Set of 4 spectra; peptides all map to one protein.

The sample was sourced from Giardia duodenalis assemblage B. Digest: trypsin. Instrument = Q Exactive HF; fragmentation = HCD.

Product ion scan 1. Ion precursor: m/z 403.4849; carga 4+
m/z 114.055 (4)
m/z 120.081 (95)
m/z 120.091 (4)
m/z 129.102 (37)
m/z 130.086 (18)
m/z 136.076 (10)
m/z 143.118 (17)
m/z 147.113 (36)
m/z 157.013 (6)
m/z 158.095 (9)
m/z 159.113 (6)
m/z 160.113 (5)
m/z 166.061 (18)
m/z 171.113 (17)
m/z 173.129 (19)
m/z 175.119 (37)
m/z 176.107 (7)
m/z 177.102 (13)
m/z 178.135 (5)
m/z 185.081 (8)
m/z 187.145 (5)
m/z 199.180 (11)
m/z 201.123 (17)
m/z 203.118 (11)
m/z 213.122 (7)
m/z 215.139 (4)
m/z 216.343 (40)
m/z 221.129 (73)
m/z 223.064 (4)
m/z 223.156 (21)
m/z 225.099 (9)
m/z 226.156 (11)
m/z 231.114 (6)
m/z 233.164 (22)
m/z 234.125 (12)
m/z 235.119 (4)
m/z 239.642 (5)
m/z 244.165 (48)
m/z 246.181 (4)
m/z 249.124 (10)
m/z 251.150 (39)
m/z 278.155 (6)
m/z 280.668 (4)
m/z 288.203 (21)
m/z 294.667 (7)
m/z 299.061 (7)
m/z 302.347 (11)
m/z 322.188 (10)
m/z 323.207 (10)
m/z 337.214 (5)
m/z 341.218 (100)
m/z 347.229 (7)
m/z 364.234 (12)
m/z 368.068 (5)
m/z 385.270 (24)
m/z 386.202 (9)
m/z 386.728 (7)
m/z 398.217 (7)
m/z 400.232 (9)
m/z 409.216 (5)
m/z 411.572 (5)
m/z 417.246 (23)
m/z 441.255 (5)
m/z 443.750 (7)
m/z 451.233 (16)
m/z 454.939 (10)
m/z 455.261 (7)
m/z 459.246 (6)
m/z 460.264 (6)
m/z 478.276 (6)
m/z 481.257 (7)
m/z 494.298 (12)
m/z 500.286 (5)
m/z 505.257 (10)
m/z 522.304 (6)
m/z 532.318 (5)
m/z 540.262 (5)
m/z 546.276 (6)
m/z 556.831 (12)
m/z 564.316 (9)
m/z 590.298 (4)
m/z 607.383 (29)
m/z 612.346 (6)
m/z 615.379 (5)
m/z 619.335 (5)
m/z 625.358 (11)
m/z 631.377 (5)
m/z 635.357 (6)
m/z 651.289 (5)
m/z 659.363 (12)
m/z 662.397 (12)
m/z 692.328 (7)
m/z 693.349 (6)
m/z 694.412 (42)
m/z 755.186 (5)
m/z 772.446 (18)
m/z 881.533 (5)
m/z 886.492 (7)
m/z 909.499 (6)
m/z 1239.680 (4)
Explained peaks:
147.113: y1 +K
244.165: y2 +P
341.218: y3 +P
171.113: y3 2+
478.276: y4 +H
239.642: y4 2+
662.397: y6 +AL
400.232: y7 2+ +H
886.492: y8 +S
443.750: y8 2+
500.286: y9 2+ +L
556.831: y10 2+ +L
625.358: y11 2+ +H
417.246: y11 3+
454.939: y12 3+ +I
249.124: b2 +TF
612.346: b5 +IHL
129.102: y1-H2O
130.086: y1-NH3
226.156: y2-H2O
323.207: y3-H2O
460.264: y4-H2O
231.114: b2-H2O
481.257: b4-H2O
221.129: a2
322.188: int(HAL)
364.234: int(IHL)
398.217: int(FIH)
409.216: int(LSHA)
459.246: int(HALH)
120.081: immonium F
Candidates, best first: {"TFIHLLSHALHPPK": "secure"}
Looks chimeric with: LSLFTVK (2+), giving b2 201.123, y2 246.181, y3 347.229, y4 494.298, y5 607.383, y6 694.412

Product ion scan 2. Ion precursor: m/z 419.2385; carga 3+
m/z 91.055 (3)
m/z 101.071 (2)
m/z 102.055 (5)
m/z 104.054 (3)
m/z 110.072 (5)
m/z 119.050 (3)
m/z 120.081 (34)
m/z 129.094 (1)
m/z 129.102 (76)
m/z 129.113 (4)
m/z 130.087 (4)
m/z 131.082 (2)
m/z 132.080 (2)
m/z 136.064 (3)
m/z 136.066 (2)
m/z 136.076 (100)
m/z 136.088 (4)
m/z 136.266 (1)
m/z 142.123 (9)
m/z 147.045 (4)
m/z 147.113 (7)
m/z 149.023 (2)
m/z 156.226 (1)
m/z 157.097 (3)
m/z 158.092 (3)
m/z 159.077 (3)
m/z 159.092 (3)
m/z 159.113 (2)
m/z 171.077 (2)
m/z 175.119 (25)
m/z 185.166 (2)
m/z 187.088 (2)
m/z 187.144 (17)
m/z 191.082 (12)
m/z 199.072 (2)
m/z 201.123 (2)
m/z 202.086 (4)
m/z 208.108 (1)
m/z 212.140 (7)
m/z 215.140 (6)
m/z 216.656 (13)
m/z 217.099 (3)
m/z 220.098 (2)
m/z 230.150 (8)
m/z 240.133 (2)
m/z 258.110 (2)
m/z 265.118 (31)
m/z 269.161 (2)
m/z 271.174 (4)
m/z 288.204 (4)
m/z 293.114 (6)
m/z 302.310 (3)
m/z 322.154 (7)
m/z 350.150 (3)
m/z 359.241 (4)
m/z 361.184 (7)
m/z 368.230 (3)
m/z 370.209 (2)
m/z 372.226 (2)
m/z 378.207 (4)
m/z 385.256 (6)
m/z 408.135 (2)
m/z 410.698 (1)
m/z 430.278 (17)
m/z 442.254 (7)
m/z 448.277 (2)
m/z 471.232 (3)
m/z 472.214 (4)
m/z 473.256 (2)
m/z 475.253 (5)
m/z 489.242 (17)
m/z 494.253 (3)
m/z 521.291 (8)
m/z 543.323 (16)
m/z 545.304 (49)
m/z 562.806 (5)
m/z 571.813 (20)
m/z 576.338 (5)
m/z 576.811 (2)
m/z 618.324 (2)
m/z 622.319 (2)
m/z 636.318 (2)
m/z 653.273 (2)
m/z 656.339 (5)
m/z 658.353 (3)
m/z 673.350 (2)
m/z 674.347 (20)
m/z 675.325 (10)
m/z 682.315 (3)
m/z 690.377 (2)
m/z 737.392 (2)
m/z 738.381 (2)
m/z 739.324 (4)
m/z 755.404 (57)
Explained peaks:
175.119: y1 +R
288.204: y2 +I
385.256: y3 +P
543.323: y5 +GT
658.353: y6 +D
755.404: y7 +P
378.207: y7 2+
442.254: y8 2+ +K
521.291: y10 2+ +GT
571.813: y11 2+ +T
215.140: b2 +IT
158.092: y1-NH3
271.174: y2-NH3
368.230: y3-NH3
737.392: y7-H2O
738.381: y7-NH3
562.806: y11-H2O 2+
187.144: a2
129.113: immonium R
Candidates, best first: {"ITGTKPDGTPIR": "secure"}

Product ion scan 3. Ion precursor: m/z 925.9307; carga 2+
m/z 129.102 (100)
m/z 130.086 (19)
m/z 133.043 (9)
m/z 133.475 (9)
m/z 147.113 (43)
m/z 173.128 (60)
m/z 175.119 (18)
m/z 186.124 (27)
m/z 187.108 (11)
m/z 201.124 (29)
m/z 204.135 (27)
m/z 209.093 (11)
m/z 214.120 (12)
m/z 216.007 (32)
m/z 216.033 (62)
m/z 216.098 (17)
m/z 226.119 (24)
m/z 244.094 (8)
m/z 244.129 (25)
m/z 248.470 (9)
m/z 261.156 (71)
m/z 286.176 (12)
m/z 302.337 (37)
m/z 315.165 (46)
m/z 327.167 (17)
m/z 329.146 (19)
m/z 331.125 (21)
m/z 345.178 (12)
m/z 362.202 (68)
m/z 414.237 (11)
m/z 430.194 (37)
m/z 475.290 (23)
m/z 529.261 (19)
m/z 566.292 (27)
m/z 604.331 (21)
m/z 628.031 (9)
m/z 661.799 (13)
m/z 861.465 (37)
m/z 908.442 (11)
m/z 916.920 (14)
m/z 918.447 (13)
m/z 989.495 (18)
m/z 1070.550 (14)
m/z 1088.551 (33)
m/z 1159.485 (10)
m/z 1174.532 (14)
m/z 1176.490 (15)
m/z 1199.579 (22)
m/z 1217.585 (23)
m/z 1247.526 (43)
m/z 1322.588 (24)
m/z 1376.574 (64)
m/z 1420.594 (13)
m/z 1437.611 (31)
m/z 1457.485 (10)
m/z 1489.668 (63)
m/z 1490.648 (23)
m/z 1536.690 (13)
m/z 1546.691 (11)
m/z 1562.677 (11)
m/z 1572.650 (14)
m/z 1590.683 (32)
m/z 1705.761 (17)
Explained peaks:
147.113: y1 +K
261.156: y2 +N
362.202: y3 +T
475.290: y4 +I
604.331: y5 +E
989.495: y8 +RND
1322.588: y11 +MSD
661.799: y11 2+
1437.611: y12 +D
1536.690: y13 +V
201.124: b2 +SL
315.165: b3 +N
414.237: b4 +V
529.261: b5 +D
1247.526: b11
1376.574: b12 +E
1489.668: b13 +I
1590.683: b14 +T
129.102: y1-H2O
130.086: y1-NH3
244.129: y2-NH3
345.178: y3-NH3
1174.532: y10-NH3
1420.594: y12-NH3
173.128: a2
916.920: precursor-H2O 2+
186.124: int(NV-CO)
214.120: int(NV)
216.098: int(TN)
329.146: int(NVD)
Candidates, best first: {"SLNVDMSDRNDEITNK": "secure"}

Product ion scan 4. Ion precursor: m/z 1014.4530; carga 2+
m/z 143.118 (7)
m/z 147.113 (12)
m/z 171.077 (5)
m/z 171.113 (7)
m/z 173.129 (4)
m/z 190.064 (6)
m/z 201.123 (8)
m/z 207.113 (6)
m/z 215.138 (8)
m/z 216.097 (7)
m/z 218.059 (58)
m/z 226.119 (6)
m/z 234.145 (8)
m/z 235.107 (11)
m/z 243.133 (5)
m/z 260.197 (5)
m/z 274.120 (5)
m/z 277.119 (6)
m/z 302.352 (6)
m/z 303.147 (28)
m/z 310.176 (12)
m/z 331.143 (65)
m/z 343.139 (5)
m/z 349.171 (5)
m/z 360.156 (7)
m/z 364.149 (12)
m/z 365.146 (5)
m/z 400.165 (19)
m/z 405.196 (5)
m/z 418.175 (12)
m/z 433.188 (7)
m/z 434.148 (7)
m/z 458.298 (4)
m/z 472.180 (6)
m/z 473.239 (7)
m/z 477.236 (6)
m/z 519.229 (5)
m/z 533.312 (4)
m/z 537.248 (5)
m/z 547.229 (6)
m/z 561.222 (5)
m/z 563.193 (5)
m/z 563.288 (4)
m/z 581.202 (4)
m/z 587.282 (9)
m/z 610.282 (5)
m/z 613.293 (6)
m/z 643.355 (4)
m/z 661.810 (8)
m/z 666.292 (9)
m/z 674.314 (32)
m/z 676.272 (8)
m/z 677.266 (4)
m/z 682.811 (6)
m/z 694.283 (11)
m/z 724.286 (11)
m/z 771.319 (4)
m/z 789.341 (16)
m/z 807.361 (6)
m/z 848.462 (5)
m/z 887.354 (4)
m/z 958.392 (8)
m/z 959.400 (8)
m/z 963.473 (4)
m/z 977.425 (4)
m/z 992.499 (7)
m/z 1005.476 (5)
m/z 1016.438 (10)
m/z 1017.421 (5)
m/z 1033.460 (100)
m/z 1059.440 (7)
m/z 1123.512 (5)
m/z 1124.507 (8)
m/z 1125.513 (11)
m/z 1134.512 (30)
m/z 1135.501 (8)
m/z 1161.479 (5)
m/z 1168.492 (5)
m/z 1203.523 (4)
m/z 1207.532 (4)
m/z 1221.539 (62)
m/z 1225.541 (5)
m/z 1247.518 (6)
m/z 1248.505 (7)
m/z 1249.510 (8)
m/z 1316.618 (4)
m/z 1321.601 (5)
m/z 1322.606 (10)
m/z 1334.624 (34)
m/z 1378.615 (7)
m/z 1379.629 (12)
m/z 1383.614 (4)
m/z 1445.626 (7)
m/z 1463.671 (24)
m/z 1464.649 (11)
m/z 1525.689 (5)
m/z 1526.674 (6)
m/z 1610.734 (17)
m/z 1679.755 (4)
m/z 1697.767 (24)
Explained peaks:
147.113: y1 +K
310.176: y2 +Y
473.239: y3 +Y
587.282: y4 +N
674.314: y5 +S
789.341: y6 +D
1033.460: y8 +PF
1134.512: y9 +T
1221.539: y10 +S
1334.624: y11 +L
1463.671: y12 +E
1610.734: y13 +F
1697.767: y14 +S
218.059: b2 +C[+57.0215]G
331.143: b3 +I
418.175: b4 +S
694.283: b6 +FE
1016.438: y8-NH3
1203.523: y10-H2O
1316.618: y11-H2O
1679.755: y14-H2O
400.165: b4-H2O
547.229: b5-H2O
676.272: b6-H2O
190.064: a2
303.147: a3
666.292: a6
143.118: int(GI-CO)
171.113: int(GI)
173.129: int(IS-CO)
201.123: int(IS)
207.113: int(SF-CO)
215.138: int(EL-CO)
235.107: int(SF)
243.133: int(EL)
277.119: int(FE)
360.156: int(PFD)
364.149: int(SFE)
365.146: int(SNY)
477.236: int(ISFE)
Candidates, best first: {"C[+57.0215]GISFELSTPFDSNYYK": "secure"}

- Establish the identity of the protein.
  PPi-type phosphoenolpyruvate carboxykinase lobe 2 domain-containing protein (QR46_1207, A0A132NXJ2).

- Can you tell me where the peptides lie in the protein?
  SLNVDMSDRNDEITNK (24-39), CGISFELSTPFDSNYYK (176-192), TFIHLLSHALHPPK (240-253), ITGTKPDGTPIR (942-953).

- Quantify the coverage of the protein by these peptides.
  59 of 1330 amino acid residues (4%).